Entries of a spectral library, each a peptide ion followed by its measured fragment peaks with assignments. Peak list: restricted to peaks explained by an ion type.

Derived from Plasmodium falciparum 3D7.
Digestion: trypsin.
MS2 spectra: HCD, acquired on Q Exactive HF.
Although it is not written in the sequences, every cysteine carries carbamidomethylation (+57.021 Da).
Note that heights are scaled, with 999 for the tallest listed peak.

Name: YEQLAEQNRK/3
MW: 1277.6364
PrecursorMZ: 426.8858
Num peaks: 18
101.071 91 immonium Q
102.055 154 immonium E
129.102 108 y(1)-H2O
130.086 32 y(1)-NH3
136.076 999 immonium Y
147.113 35 y(1)
265.119 139 a(2)
293.114 35 b(2)
373.201 53 y(6)++
417.256 37 y(3)
429.743 27 y(7)++
484.767 38 y(8)-H2O++
485.264 57 y(8)-NH3++
545.317 115 y(4)
674.356 127 y(5)
728.366 39 y(6)-NH3
745.397 189 y(6)
858.480 73 y(7)
Estimated probability: 99%

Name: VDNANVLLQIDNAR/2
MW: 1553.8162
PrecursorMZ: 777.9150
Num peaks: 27
158.093 108 y(1)-NH3
175.119 204 y(1)
186.087 185 int. NA
214.119 78 int. NV
215.103 148 b(2)
230.078 132 int. DN
246.156 76 y(2)
300.130 97 int. NAN
301.113 106 int. DNA
329.145 225 b(3)
343.170 68 y(3)-NH3
360.198 465 y(3)
400.182 118 b(4)
415.156 85 int. DNAN
458.207 169 y(4)-NH3
475.226 169 y(4)
497.198 199 b(5)-NH3
514.229 135 b(5)
588.312 207 y(5)
596.269 86 b(6)-NH3
613.298 80 b(6)
716.370 410 y(6)
829.453 706 y(7)
942.539 999 y(8)
1041.609 294 y(9)
1155.638 286 y(10)
1226.694 87 y(11)
Estimated probability: 99%